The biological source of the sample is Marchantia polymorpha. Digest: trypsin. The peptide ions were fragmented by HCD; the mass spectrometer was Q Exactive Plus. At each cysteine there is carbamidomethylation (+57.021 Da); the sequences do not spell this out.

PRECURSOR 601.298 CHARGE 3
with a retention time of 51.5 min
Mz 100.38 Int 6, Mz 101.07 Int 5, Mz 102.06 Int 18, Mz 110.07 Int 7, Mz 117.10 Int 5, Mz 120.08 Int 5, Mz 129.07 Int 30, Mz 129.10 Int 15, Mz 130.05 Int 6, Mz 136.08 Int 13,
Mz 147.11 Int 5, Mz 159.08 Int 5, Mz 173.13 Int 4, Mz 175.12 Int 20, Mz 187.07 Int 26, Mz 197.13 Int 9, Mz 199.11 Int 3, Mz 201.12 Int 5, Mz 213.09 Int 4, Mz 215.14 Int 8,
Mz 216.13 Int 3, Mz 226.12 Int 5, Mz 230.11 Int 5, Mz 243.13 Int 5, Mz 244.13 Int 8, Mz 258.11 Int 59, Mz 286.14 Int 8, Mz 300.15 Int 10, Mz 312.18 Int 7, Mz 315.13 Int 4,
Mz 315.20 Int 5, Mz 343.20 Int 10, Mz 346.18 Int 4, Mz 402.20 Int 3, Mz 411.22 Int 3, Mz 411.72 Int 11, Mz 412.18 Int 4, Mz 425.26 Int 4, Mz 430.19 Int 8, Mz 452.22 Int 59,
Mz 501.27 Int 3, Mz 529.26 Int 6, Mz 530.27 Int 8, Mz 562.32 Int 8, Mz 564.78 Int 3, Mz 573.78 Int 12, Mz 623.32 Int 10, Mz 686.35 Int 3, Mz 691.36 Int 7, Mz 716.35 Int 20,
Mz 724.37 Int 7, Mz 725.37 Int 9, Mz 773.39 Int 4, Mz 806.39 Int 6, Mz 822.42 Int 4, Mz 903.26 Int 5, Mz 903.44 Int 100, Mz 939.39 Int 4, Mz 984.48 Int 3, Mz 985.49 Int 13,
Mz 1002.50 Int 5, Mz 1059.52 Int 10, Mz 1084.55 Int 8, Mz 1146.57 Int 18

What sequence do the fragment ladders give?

Precursor (3+) at m/z 601.298: neutral mass 1800.872 Da.

With water plus a proton (19.018) as the starting point, the y ladder from the C-terminus reads:
y1 175.12: +156.10 = R
y2 312.18: +137.06 = H
y3 425.26: +113.08 = L/I
y4 562.32: +137.06 = H
y5 691.36: +129.04 = E
y6 806.39: +115.03 = D
y7 903.44: +97.05 = P
y8 1002.50: +99.06 = V
y9 1059.52: +57.02 = G
y10 1146.57: +87.05 = S
From the last y ion up to MH+: 655.31 = a gap, left open

b-ion ladder, read starting at the N-terminus, from a single proton (1.007):
b 129.07: +128.06 = possibly Q, or A + G
b 258.11: +129.04 = E

Given the precursor mass, the b ion at 258.11 and the y ion at 1146.57 break bonds that are 398.21 apart: a gap, left open

From these steps alone: [128.06 Da]E[398.21 Da]SGVPDEHLHR. Mass does not tell L from I, so L stands for either.

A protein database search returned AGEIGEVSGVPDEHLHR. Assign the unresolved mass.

AG accounts for the 128.06 gap (calc. 128.059).
IGEV accounts for the 398.21 gap (calc. 398.217).
The whole peptide comes to 1800.875 Da, against 1800.872 measured.

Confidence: 99%
Fragment assignments: a2 = 101.07, imm E = 102.06, imm H = 110.07, b2 = 129.07, GE-CO internal = 159.08, y1 = 175.12, GE internal = 187.07, VP internal = 197.13, PD internal = 213.09, EI-CO internal = 215.14, VSG-H2O internal = 226.12, a3 = 230.11, EI internal = 243.13, VSG internal = 244.13, b3 = 258.11, GEV internal = 286.14, GEI internal = 300.15, y2 = 312.18, VSGV internal = 343.20, y5 2+ = 346.18, y3 = 425.26, y7 2+ = 452.22, y9 2+ = 530.27, y4 = 562.32, y10-H2O 2+ = 564.78, y10 2+ = 573.78, y11 2+ = 623.32, y5 = 691.36, y13 2+ = 716.35, y6 = 806.39, y7 = 903.44, y8-NH3 = 985.49, y8 = 1002.50, y9 = 1059.52, y10 = 1146.57